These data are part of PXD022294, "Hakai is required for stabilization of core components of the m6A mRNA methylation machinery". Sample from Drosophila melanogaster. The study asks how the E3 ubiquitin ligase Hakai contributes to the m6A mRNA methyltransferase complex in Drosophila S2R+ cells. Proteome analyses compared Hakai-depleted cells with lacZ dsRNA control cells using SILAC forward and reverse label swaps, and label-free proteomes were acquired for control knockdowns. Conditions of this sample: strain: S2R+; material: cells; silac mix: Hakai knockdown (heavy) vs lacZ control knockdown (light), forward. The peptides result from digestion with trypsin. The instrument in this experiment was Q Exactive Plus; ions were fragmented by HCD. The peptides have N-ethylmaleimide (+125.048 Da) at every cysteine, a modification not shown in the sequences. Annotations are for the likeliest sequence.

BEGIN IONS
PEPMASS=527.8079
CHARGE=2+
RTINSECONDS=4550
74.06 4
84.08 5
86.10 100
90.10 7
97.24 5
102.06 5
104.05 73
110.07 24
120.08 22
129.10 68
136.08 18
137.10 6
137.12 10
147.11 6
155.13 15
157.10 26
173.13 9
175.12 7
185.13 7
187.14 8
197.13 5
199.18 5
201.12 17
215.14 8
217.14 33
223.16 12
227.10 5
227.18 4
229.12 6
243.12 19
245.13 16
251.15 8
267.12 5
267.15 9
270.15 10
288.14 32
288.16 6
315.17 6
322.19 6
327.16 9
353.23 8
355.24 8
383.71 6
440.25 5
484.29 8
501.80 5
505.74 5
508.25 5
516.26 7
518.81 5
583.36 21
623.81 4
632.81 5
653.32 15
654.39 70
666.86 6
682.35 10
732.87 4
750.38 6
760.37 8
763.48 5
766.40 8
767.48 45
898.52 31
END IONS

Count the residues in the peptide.
10 residues long.

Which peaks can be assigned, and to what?
155.13 = y1 +K(+8.01); 355.24 = y3 +TV; 484.29 = y4 +E; 583.36 = y5 +V; 654.39 = y6 +A; 767.48 = y7 +L; 898.52 = y8 +M; 157.10 = b2 +GV; 288.14 = b3 +M; 137.12 = y1-H2O; 129.10 = a2; 518.81 = p-H2O^2+; 173.13 = int(TV-CO); 185.13 = int(LA); 201.12 = int(TV); 217.14 = int(ML-CO); 229.12 = int(VE); 245.13 = int(ML); 74.06 = imm(T); 86.10 = imm(L/I); 102.06 = imm(E); 104.05 = imm(M)

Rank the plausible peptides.
1. GVMLAVETVK(+8.01) (confidence 0.99)

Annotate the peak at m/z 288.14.
The identity of the m/z 288.14 peak is b3: the first 3 residues (GVM), charge 1+.